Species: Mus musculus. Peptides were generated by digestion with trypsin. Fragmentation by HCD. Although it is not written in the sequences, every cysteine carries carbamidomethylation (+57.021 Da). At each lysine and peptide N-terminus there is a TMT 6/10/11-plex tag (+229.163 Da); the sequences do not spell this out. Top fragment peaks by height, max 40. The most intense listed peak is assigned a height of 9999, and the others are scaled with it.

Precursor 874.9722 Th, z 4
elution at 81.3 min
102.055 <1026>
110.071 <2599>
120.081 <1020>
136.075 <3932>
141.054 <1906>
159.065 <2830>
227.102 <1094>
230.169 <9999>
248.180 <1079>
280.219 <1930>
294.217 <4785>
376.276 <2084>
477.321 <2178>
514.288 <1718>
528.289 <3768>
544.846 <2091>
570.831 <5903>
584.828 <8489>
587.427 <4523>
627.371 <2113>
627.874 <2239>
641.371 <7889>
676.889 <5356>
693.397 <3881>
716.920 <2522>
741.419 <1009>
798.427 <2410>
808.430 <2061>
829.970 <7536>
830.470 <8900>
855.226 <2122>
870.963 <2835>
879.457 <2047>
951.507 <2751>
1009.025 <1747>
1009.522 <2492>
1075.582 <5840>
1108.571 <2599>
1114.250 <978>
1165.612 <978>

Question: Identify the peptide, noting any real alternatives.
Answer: KPY[+79.9663]QLIAQDNEPEKPVADSETK, secure, 99%

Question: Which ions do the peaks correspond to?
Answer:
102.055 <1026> [immonium E]
110.071 <2599> [none]
120.081 <1020> [none]
136.075 <3932> [immonium Y]
141.054 <1906> [none]
159.065 <2830> [none]
227.102 <1094> [int(EP)]
230.169 <9999> [tag ion]
248.180 <1079> [none]
280.219 <1930> [none]
294.217 <4785> [b1^2+]
376.276 <2084> [y1]
477.321 <2178> [y2]
514.288 <1718> [none]
528.289 <3768> [b4^2+]
544.846 <2091> [none]
570.831 <5903> [none]
584.828 <8489> [b5^2+]
587.427 <4523> [b1]
627.371 <2113> [none]
627.874 <2239> [none]
641.371 <7889> [b6^2+]
676.889 <5356> [b7^2+]
693.397 <3881> [y4]
716.920 <2522> [y9^2+]
741.419 <1009> [none]
798.427 <2410> [b9^2+]
808.430 <2061> [y5]
829.970 <7536> [y11^2+]
830.470 <8900> [y11^2+ M+1]
855.226 <2122> [none]
870.963 <2835> [none]
879.457 <2047> [y6]
951.507 <2751> [y13^2+]
1009.025 <1747> [y14^2+]
1009.522 <2492> [y14^2+ M+1]
1075.582 <5840> [y8]
1108.571 <2599> [y16^2+]
1114.250 <978> [none]
1165.612 <978> [none]

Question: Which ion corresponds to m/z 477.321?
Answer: m/z 477.321 is identified as y2, representing the last 2 residues (TK), charge 1+.

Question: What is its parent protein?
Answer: Excitatory amino acid transporter 1 (Slc1a3, P56564), residues 521 to 542.